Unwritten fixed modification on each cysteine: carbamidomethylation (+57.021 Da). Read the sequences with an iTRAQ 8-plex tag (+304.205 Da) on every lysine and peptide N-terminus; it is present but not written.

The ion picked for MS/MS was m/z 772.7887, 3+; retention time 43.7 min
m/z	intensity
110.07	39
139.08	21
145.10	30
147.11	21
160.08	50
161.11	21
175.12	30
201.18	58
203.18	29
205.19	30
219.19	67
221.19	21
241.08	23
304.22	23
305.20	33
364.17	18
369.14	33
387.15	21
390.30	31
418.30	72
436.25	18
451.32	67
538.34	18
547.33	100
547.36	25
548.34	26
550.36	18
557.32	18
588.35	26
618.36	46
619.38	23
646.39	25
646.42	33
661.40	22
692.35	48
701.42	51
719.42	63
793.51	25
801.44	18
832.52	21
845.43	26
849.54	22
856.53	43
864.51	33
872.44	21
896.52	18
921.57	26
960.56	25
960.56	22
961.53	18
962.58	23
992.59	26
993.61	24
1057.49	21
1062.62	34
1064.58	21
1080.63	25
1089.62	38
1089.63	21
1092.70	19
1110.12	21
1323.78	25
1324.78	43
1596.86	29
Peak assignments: imm(H) at 110.07, a1 at 390.30, b1 at 418.30, y1 at 451.32, b8-H2O++ at 588.35, b3 at 646.42, y4 at 793.51, b5 at 856.53, y5 at 921.57, y6 at 992.59, b6 at 993.61, b7-H2O at 1062.62, b7 at 1080.63, y9 at 1323.78, b9 at 1324.78
Best hit: IEVPLHSLMAQTQLK
Chance of being right: 99%
Modified residues: only the fixed ones
Formula: C90[13C]14H178N26[15N]2O28S
Monoisotopic mass: 2315.3496 Da
Intensity explained: 27%
Observed mass: 2315.344 Da
Residues whose order the peaks leave open: E2-V3, P4-L5, L8-M9, T12-L14

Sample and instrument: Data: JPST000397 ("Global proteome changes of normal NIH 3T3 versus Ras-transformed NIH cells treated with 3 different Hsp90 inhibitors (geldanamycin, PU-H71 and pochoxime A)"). The sample is from Mus musculus. Conditions of this sample: material: cultured fibroblast cells; time: 24 h treatment; medium: DMEM with 10% fetal bovine serum; mixed in run: normal NIH-3T3 and Ras-transformed NIH-3T3 cells treated with vehicle (DMSO), geldanamycin, PU-H71 or pochoxime A. Protease used: trypsin. The experiment used TripleTOF 5600 as its mass spectrometer.